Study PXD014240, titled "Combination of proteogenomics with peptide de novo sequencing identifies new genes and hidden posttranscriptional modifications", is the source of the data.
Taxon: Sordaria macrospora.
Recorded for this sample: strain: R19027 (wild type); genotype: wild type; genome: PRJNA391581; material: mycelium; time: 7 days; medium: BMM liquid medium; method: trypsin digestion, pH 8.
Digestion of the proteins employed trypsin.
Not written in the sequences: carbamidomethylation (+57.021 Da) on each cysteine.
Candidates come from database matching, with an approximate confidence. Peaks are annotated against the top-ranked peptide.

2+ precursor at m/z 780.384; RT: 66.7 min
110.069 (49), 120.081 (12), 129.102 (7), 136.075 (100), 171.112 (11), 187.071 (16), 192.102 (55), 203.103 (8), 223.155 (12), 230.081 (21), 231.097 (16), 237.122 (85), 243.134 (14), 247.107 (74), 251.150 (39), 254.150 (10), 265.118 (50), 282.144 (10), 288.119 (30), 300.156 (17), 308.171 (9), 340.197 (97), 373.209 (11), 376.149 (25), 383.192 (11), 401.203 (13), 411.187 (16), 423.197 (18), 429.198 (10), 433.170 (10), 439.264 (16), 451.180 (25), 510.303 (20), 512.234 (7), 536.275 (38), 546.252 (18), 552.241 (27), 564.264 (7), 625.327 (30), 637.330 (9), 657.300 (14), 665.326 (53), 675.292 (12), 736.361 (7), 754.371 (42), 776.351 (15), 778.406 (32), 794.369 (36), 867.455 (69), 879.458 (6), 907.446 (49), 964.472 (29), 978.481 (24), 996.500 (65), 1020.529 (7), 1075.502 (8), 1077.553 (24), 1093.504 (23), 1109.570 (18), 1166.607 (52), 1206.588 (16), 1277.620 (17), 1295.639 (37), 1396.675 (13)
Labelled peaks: y3 +HIA at 340.197; y4 +V at 439.264; y5 +A at 510.303; y6 +D at 625.327; y7 +E at 754.371; y8 +L at 867.455; y9 +E at 996.500; y10 +L at 1109.570; y11 +G at 1166.607; y12 +E at 1295.639; y13 +T at 1396.675; b2 +YT at 265.118; b4 +EG at 451.180; b5 +L at 564.264; y7-H2O at 736.361; y9-H2O at 978.481; y12-H2O at 1277.620; b2-H2O at 247.107; b3-H2O at 376.149; b4-H2O at 433.170; b5-H2O at 546.252; b6-H2O at 675.292; a2 at 237.122; int. GL at 171.112; int. EG at 187.071; int. TE-CO at 203.103; int. HI-CO at 223.155; int. TE at 231.097; int. LE at 243.134; int. HI at 251.150; int. EGL-H2O at 282.144; int. TEG at 288.119; int. EGL at 300.156; int. AVH at 308.171; int. TEGL at 401.203; int. DAVH at 423.197; int. EGLE at 429.198; imm(H) at 110.069; imm(Y) at 136.075
Candidate: YTEGLELEDAVHIA 0.99
Chemical formula: C69H106N16O25
Theoretical neutral mass: 1558.7515 Da
Matched intensity: 69%
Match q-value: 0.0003
Protein's organism: Sordaria macrospora
Neutral mass: 1558.753 Da
Peptide ends: one end was not made by the enzyme
Order not fixed by the main ion series: H12-A14